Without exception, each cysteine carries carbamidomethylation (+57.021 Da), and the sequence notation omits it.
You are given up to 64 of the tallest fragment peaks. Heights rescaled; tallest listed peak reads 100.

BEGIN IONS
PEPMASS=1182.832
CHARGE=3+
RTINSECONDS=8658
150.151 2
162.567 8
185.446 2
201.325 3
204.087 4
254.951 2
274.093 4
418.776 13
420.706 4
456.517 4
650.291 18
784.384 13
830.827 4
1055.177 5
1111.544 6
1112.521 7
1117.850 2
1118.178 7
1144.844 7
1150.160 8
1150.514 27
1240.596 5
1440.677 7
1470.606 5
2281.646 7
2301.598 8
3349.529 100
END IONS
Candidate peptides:
#1 KS[+79.9663]DS[+79.9663]EEEDDVIEKAELEEAEDLVHEEELK (0.60)
#2 none of these (0.40)
Observed mass: 3545.474 Da
Peak labels: y6 784.384; y9 1111.544; precursor-H3PO4+++ 1150.160; y10 1240.596; y12 1440.677

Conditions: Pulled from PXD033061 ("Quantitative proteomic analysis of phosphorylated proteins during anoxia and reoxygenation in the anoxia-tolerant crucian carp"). In terms of species, the sample is from Carassius carassius. Experimental condition: material: brain; extract: phosphopeptides (TiO2 enrichment). The protease here was trypsin. Instrument for these spectra: Q Exactive.